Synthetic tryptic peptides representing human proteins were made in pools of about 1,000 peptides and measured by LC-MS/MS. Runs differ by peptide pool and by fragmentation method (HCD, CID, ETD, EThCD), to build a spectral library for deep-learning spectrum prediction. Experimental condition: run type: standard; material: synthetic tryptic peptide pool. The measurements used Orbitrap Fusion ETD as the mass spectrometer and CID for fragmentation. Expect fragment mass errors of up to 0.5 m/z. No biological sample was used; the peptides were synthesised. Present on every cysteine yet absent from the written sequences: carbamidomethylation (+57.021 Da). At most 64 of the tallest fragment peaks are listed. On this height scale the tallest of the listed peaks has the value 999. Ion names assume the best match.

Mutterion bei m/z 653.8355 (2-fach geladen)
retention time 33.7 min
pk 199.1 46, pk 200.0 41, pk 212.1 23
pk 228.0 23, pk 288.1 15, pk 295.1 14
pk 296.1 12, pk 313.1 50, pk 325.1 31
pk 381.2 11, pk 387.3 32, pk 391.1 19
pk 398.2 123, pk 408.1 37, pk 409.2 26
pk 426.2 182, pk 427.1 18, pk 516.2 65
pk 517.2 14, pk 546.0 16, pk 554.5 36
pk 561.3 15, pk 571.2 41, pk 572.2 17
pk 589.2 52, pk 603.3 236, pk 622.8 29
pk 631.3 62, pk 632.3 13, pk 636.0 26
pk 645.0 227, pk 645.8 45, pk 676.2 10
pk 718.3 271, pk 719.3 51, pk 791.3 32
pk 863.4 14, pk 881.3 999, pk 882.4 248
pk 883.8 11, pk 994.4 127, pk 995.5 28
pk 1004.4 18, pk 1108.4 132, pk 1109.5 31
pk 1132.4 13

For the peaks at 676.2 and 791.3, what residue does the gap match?
Observed difference: 115.1. Matching residue: aspartate (D). Residue mass: 115.0.

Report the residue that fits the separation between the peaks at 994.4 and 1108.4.
Here the gap is 114.0, a match for asparagine (N) with its residue mass of 114.0.

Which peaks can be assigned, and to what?
y2 at 288.1; y3 at 387.3; y4 at 516.2; y5 at 631.3; y6 at 718.3; y7 at 881.3; y8 at 994.4; y9 at 1108.4; y10^2 at 603.3; b2 at 199.1; b3 at 313.1; b4 at 426.2; b5 at 589.2; b6 at 676.2; b7 at 791.3; b10 at 1132.4; b4-H2O at 408.1; b5-H2O at 571.2; a4 at 398.2; precursor-H2O^2 at 645.0; b4+i at 427.1; y4+i at 517.2; y5+i at 632.3; y6+i at 719.3; y7+i at 882.4; y8+i at 995.5; y9+i at 1109.5

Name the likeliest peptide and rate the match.
TPNIYSDEVLR
Confidence: high, 99%

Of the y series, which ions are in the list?
y2, y3, y4, y5, y6, y7, y8, y9 and y10.

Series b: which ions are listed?
b2, b3, b4, b5, b6, b7 and b10.